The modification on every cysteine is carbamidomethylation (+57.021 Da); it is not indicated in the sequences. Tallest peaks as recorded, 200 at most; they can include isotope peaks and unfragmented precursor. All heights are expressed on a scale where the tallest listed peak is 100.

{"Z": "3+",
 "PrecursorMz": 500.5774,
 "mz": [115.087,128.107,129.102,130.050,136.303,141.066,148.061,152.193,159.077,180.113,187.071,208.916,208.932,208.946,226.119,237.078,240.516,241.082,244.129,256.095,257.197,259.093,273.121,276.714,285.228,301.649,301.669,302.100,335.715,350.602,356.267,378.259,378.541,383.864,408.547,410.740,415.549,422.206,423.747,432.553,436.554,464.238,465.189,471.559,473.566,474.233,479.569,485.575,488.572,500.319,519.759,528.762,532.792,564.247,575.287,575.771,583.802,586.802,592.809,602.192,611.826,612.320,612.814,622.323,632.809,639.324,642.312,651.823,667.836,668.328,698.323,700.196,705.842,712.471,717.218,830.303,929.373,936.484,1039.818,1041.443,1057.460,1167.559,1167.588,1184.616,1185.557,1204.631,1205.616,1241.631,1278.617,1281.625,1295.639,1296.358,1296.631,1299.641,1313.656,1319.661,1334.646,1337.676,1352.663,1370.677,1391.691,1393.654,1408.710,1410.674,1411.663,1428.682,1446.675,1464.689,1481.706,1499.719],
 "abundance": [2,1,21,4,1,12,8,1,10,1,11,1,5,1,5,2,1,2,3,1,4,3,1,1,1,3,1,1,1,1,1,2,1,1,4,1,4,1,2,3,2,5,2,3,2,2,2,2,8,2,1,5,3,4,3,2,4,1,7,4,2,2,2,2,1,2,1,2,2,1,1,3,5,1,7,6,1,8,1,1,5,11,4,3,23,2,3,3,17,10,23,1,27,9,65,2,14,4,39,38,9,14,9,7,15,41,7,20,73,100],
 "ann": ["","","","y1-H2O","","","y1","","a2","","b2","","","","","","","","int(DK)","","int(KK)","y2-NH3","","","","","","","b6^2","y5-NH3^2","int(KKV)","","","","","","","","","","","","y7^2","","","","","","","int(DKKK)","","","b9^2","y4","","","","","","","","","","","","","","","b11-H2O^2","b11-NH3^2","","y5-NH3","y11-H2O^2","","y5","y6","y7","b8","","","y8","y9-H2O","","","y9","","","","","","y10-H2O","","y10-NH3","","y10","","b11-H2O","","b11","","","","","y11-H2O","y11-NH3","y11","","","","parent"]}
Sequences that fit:
#1 ADKKKVLDKCQE and a calcium ion in place of two protons (+37.947 Da), position not fixed by the fragments [90%]
From protein: Heat shock 70 kDa protein 1A (HSPA1A, P0DMV8); Protein's organism: Homo sapiens; Measured neutral mass: 1498.710 Da

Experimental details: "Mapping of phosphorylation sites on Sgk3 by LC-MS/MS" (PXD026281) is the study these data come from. The sample comes from Homo sapiens. The sample: strain: HEK 293T cells (expression host); material: purified recombinant Sgk3 protein; extract: GluC digest. Protease used: Glu-C. Which instrument? Q Exactive. Charge deconvolution was applied to those fragments whose charge was readable.